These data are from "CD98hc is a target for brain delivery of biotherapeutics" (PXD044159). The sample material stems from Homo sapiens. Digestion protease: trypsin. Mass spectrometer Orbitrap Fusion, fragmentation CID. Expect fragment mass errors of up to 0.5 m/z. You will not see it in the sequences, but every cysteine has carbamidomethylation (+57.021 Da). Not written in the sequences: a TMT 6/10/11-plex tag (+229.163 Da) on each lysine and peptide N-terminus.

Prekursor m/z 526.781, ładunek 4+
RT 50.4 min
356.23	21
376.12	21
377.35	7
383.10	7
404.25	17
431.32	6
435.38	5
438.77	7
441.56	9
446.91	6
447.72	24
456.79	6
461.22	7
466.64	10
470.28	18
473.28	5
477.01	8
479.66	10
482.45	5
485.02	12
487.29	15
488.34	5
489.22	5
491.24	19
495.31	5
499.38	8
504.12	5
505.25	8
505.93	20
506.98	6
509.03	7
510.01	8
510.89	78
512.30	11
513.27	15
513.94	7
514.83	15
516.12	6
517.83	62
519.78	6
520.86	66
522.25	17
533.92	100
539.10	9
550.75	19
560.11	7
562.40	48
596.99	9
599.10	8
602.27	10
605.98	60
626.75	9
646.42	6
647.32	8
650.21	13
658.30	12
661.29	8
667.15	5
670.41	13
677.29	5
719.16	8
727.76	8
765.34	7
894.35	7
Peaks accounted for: 376.12: y1 +K, 533.92: y7²⁺, 562.40: y8²⁺ +G, 605.98: y9²⁺ +S, 727.76: y11²⁺ +DE, 487.29: b2 +QE, 650.21: b3 +Y, 765.34: b4 +D, 894.35: b5 +E, 519.78: b7²⁺ +SG, 470.28: b2-NH3, 510.89: b7-H2O²⁺, 670.41: y3 or y10²⁺, 522.25: prec-H2O⁴⁺, 488.34: b2+i
Peptide candidates: {"QEYDESGPSIVHR[Deamidated]K": "80%"}
Precursor neutral mass: 2103.095 Da